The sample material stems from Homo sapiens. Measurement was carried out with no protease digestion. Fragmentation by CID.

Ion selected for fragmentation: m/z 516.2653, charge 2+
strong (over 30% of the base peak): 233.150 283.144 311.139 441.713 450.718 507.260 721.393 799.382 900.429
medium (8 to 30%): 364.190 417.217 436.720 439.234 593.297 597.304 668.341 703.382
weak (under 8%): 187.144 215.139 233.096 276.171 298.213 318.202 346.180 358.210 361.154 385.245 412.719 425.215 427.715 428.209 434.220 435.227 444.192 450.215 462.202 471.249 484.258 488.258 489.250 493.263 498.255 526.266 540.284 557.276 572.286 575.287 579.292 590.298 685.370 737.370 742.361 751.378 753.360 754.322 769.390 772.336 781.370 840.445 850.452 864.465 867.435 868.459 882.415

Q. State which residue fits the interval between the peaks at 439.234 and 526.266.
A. The match is serine (S): gap 87.032, residue mass 87.032.

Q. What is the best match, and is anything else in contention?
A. YFKSAAMTL
Certainty: firm, 99%
Next best: -

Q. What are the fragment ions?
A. 215.139: y2-H2O; 233.096: int(MT); 233.150: y2; 276.171: int(FK); 283.144: a2; 311.139: b2; 346.180: y3-H2O; 358.210: int(KSAA); 361.154: int(SAAM); 364.190: y3; 417.217: y4-H2O; 435.227: y4; 439.234: b3; 441.713: b8-H2O^2; 450.718: b8^2; 488.258: y5-H2O; 507.260: p-H2O^2; 526.266: b4; 575.287: y6-H2O; 579.292: b5-H2O; 593.297: y6; 597.304: b5; 668.341: b6; 703.382: y7-H2O; 721.393: y7; 781.370: b7-H2O; 799.382: b7; 850.452: y8-H2O; 868.459: y8; 882.415: b8-H2O; 900.429: b8

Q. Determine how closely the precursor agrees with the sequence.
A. With a calculated m/z of 516.2652, the error comes to +0.3 ppm.

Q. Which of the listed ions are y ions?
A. y2, y3, y4, y6, y7 and y8.

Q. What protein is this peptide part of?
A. Bcl-2-associated transcription factor 1 (BCLAF1, Q9NYF8), residues 620 to 628.

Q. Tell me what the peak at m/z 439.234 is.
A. The ion at m/z 439.234 is b3, corresponding to the first 3 residues (YFK), charge 1+.